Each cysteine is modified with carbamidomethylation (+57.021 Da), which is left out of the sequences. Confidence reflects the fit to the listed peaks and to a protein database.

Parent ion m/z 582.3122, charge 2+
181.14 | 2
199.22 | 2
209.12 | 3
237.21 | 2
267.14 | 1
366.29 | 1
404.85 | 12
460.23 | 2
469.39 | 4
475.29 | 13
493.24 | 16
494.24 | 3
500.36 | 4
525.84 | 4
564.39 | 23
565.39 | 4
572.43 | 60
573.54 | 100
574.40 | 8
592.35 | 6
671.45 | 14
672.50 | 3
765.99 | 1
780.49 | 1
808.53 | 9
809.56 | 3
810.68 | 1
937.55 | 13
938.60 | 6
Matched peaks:
573.54: parent-H2O²⁺
572.43: y5
564.39: a5
493.24: b4
671.45: y6
937.55: y8
475.29: y4 or b4-H2O
404.85: y7²⁺
808.53: y7
592.35: b5
938.60: y8+i
525.84: y9²⁺
469.39: y8²⁺
809.56: y7+i
494.24: b4+i
672.50: y6+i
209.12: b2-H2O
199.22: a2
Peptide: [Acetyl]-ALEHVPNSVR (fairly confident)
Molecular formula: C50H82N16O16; Calculated monoisotopic mass: 1162.6095 Da; Precursor mass error: +0.3 ppm; Matched intensity: 91%; Bond coverage: 5 of 9; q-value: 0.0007; Taxon: Homo sapiens; Observed mass: 1162.610 Da

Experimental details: The sample was sourced from Homo sapiens. Sample details: strain: MCF-7; material: cells; extract: immunoprecipitate, in-gel trypsin digest. Digestion enzyme: trypsin. Fragment m/z values are accurate only to about 0.5.